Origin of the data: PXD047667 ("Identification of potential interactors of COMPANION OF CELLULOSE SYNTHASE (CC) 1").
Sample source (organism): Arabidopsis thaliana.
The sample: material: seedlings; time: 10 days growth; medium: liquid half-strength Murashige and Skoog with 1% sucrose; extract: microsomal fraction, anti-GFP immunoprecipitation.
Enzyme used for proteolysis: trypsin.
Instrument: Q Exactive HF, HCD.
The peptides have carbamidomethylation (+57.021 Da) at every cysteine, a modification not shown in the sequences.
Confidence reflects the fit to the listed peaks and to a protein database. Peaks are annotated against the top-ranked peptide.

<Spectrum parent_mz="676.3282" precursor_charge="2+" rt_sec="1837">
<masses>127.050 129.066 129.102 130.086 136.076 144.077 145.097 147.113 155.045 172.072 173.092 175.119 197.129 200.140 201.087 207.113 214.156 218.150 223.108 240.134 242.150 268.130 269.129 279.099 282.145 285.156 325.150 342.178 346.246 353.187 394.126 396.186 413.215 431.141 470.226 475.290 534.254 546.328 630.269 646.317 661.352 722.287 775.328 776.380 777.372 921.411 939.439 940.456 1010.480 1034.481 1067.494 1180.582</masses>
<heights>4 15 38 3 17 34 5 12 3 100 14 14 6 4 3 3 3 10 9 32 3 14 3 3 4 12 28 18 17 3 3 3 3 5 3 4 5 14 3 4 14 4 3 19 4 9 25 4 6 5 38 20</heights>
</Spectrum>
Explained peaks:
- int. GA, 129.066
- y1-H2O, 129.102
- y1-NH3, 130.086
- Y immonium, 136.076
- a1, 144.077
- y1, 147.113
- b1, 172.072
- int. AE-CO, 173.092
- y2-H2O, 200.140
- int. AE, 201.087
- y2, 218.150
- int. IGA, 242.150
- b2-NH3, 268.130
- int. YD, 279.099
- b2, 285.156
- b3-NH3, 325.150
- b3, 342.178
- y3, 346.246
- int. YDD, 394.126
- b4-NH3, 396.186
- b4, 413.215
- int. DDAE, 431.141
- y8^2, 470.226
- y4, 475.290
- y10^2, 534.254
- y5, 546.328
- y6, 661.352
- y7, 776.380
- y8, 939.439
- y9, 1010.480
- y10, 1067.494
- y11, 1180.582
Top candidate: (+43.01)-QIGAYDDAEKAK (prob. 0.75)
Observed mass: 1350.642 Da